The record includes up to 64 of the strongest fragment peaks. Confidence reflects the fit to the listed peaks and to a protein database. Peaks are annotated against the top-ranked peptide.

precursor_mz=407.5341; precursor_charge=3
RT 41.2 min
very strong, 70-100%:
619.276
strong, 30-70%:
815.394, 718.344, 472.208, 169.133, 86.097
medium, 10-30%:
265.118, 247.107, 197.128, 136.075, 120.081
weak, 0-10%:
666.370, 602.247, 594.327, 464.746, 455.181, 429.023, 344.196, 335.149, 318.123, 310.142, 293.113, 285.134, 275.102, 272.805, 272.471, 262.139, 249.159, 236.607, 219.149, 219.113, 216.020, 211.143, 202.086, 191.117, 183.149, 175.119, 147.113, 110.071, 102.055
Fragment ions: y1 (175.119) | y2 (335.149) | y3 (472.208) | y3²⁺ (236.607) | y4 (619.276) | y4²⁺ (310.142) | y5 (718.344) | y6 (815.394) | y6³⁺ (272.471) | y7²⁺ (464.746) | b2 (293.113) | y2-NH3 (318.123) | y3-NH3 (455.181) | y4-NH3 (602.247) | b2-H2O (275.102) | a1 (102.055) | a2 (265.118) | internal PV-CO (169.133) | internal LP-CO (183.149) | internal PV (197.128) | internal LP (211.143) | internal FH (285.134) | internal PVF (344.196) | L/I immonium (86.097) | H immonium (110.071) | F immonium (120.081) | Y immonium (136.075)
Putative peptide: EYLPVFHC(cam)R
ID confidence: near certain, 99%
Mass error: -0.3 ppm | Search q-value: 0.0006 | Residues whose order the peaks leave open: E1-Y2

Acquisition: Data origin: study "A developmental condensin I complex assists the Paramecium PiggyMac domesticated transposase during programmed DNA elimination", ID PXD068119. Taxon: Paramecium tetraurelia. The peptides come from proteins digested with trypsin. The mass spectrometer used for acquisition was timsTOF Pro 2.